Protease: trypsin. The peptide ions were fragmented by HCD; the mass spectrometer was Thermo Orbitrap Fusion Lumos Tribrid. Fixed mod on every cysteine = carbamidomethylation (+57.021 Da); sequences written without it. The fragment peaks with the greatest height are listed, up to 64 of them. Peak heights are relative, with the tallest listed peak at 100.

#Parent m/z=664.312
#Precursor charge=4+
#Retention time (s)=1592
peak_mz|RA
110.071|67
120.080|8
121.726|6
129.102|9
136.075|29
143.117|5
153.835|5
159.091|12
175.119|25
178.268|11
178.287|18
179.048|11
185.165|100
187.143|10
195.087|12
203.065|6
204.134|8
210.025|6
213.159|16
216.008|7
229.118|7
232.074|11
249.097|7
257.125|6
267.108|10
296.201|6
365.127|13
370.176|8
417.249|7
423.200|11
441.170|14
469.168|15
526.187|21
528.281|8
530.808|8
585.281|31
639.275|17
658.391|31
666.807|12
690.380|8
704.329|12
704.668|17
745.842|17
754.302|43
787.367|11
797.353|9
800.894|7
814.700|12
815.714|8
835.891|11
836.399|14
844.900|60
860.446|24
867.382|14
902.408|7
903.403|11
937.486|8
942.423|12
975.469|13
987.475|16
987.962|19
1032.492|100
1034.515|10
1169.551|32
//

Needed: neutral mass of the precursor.
The calculation (m/z − 1.00728) × 4 returns 2653.219 Da.

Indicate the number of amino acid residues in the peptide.
Number of residues: 24.

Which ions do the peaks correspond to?
175.119 [y1 +R], 417.249 [y3 +LE], 658.391 [y5 +LQ], 860.446 [y7 +SD], 975.469 [y8 +D], 1032.492 [y9 +G], 1169.551 [y10 +H], 585.281 [y10++], 666.807 [y11++ +Y], 745.842 [y13++ +GT], 844.900 [y15++ +PT], 902.408 [y16++ +D], 987.475 [y18++ +GI], 704.329 [y19+++ +H], 814.700 [y22+++ +SDE], 213.159 [b2 +VI], 528.281 [y4-NH3], 787.367 [y14-H2O++], 835.891 [y15-H2O++], 836.399 [y15-NH3++], 185.165 [a2], 195.087 [int. HG], 203.065 [int. SD], 229.118 [int. ID], 249.097 [int. EH-H2O], 267.108 [int. EH], 423.200 [int. HGID], 469.168 [int. SDEH], 110.071 [imm H], 136.075 [imm Y], 704.668 [y19+++ isotope]

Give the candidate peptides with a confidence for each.
VISDEHGIDPTGTYHGDSDLQLER
Confidence in the match: confident, 99%
Close rivals: none

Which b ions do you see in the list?
b2.

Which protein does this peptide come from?
Tubulin beta-4A chain (TUBB4A, P04350), residues 23 to 46 (shared; other genes: 1).